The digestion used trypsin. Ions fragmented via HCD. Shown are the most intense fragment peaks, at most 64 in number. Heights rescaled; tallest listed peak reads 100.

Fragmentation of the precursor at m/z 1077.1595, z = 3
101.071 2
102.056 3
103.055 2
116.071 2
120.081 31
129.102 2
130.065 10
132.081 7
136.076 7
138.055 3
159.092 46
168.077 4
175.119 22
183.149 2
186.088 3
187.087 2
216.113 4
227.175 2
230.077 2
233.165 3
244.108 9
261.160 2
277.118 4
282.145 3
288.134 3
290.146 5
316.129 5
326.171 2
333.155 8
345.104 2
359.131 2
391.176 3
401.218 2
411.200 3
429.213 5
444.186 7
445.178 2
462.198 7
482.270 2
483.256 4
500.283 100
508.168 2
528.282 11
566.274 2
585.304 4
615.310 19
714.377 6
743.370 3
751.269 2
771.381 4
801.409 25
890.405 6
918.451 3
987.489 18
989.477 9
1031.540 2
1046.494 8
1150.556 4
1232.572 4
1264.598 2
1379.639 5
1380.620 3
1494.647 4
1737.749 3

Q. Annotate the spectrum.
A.
175.119 → y1+ +R
290.146 → y2+ +D
500.283 → y4+ +PL
615.310 → y5+ +D
714.377 → y6+ +V
801.409 → y7+ +S
987.489 → y8+ +W
1150.556 → y9+ +Y
1264.598 → y10+ +N
1494.647 → y12+ +DD
1737.749 → y14+ +GW
186.088 → b2+ +QG
333.155 → b3+ +F
462.198 → b4+ +E
890.405 → b8+
989.477 → b9+ +V
1046.494 → b10+ +G
1232.572 → b11+ +W
1379.639 → b12+ +F
482.270 → y4-H2O+
483.256 → y4-NH3+
168.077 → b2-H2O+
316.129 → b3-NH3+
444.186 → b4-H2O+
101.071 → a1+
216.113 → internal-GW-CO
230.077 → internal-DN
233.165 → internal-FL-CO
244.108 → internal-GW
261.160 → internal-FL
277.118 → internal-FE
282.145 → internal-PPS
326.171 → internal-DPL
345.104 → internal-DDN
391.176 → internal-GWF
429.213 → internal-PPSF
508.168 → internal-DDNY
528.282 → internal-PPSFV
585.304 → internal-PPSFVG
102.056 → imm. E
120.081 → imm. F
136.076 → imm. Y
159.092 → imm. W

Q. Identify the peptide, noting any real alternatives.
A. QGFEPPSFVGWFLGWDDNYWSVDPLDR
P(correct): 0.99

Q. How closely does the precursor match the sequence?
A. -1.6 ppm, based on a calculated m/z of 1077.1612.

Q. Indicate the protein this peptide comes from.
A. Gelsolin (Gsn, P13020, Mus musculus), residues 747 to 773; the same sequence is also encoded elsewhere (other genes: 1).